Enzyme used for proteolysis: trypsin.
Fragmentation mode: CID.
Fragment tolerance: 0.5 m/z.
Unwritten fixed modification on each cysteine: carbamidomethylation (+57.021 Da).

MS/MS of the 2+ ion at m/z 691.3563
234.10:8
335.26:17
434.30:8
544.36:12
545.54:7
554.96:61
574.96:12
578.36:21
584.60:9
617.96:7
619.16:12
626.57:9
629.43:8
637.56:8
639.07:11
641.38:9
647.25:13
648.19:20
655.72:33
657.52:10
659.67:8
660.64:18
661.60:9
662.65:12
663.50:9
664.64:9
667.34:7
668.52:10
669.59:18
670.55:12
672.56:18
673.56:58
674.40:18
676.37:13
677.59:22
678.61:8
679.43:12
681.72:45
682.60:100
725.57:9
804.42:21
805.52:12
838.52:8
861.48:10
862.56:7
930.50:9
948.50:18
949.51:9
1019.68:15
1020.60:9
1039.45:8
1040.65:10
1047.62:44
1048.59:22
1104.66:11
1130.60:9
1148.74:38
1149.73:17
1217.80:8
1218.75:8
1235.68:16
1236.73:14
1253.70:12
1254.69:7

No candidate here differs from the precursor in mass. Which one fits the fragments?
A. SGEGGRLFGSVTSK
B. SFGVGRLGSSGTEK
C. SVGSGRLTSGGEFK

A
Counting the matched b and y ions gives 19 for A, 7 for B and 7 for C.

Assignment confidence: 99%
Fragment annotation: 234.10 -> y2; 335.26 -> y3; 434.30 -> y4; 544.36 -> b6; 554.96 -> y11 2+; 574.96 -> b12 2+; 578.36 -> y6; 629.43 -> a7; 648.19 -> y13 2+; 657.52 -> b7; 682.60 -> precursor-H2O 2+; 725.57 -> y7; 804.42 -> b8; 805.52 -> b8 M+1; 838.52 -> y8; 861.48 -> b9; 930.50 -> b10-H2O; 948.50 -> b10; 949.51 -> b10 M+1; 1047.62 -> b11; 1048.59 -> b11 M+1; 1130.60 -> b12-H2O; 1148.74 -> b12; 1149.73 -> b12 M+1; 1235.68 -> b13; 1236.73 -> b13 M+1